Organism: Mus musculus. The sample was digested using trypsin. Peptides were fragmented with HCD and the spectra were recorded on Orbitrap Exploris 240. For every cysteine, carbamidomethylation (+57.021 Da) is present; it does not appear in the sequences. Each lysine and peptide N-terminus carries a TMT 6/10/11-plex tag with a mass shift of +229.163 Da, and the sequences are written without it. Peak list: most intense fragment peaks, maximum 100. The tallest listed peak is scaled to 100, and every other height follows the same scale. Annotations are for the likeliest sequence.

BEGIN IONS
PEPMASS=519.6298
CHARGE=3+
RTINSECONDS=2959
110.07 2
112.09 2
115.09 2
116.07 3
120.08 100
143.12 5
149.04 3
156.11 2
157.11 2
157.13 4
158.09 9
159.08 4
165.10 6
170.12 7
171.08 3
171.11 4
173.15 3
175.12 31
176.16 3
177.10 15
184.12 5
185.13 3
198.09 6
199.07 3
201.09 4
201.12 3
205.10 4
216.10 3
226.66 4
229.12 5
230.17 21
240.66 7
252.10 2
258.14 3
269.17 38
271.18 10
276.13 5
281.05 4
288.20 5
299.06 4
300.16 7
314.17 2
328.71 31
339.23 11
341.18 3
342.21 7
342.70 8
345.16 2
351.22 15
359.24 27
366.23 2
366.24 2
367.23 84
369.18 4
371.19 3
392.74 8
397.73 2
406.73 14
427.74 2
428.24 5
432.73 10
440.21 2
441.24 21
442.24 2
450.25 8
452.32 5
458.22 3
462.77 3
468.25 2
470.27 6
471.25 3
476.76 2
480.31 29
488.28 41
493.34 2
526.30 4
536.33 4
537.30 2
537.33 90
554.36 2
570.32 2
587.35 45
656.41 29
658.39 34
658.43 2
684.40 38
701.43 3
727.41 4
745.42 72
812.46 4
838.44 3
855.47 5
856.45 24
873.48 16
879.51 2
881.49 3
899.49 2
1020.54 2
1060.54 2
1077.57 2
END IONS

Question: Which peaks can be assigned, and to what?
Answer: 175.12 [y1 +R]; 288.20 [y2 +L]; 359.24 [y3 +A]; 488.28 [y4 +E]; 587.35 [y5 +V]; 658.39 [y6 +A]; 745.42 [y7 +S]; 873.48 [y8 +Q]; 1020.54 [y9 +F]; 1077.57 [y10 +G]; 367.23 [b1 +H]; 184.12 [b1^2+]; 480.31 [b2 +L]; 240.66 [b2^2+]; 537.33 [b3 +G]; 269.17 [b3^2+]; 684.40 [b4 +F]; 342.70 [b4^2+]; 812.46 [b5 +Q]; 406.73 [b5^2+]; 899.49 [b6 +S]; 450.25 [b6^2+]; 157.11 [y1-H2O]; 158.09 [y1-NH3]; 271.18 [y2-NH3]; 342.21 [y3-NH3]; 470.27 [y4-H2O]; 471.25 [y4-NH3]; 570.32 [y5-NH3]; 727.41 [y7-H2O]; 855.47 [y8-H2O]; 856.45 [y8-NH3]; 428.24 [y8-H2O^2+]; 1060.54 [y10-NH3]; 397.73 [b5-H2O^2+]; 881.49 [b6-H2O]; 441.24 [b6-H2O^2+]; 476.76 [b7-H2O^2+]; 526.30 [b8-H2O^2+]; 339.23 [a1]; 452.32 [a2]; 656.41 [a4]; 143.12 [internal-LG-CO]; 157.13 [internal-AL-CO]; 159.08 [internal-SA]; 171.11 [internal-LG]; 177.10 [internal-GF-CO]; 185.13 [internal-AL]; 198.09 [internal-QS-H2O]; 201.09 [internal-EA]; 201.12 [internal-VE-CO]; 205.10 [internal-GF]; 216.10 [internal-QS]; 229.12 [internal-VE]; 258.14 [internal-SAV]; 276.13 [internal-FQ]; 300.16 [internal-AVE]; 314.17 [internal-EAL]; 371.19 [internal-AVEA]; 110.07 [Imm-H]; 112.09 [Imm-R-NH3]; 120.08 [Imm-F]; 230.17 [intact tag]

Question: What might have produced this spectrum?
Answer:
- HLGFQSAVEALR [secure, 99%]

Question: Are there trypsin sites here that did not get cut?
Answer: Count: 0.

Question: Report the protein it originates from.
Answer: Ketohexokinase (Khk, E9Q1Q9), residues 243 to 254.

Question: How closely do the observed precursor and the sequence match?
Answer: The calculated m/z is 519.6297, so the error is +0.1 ppm.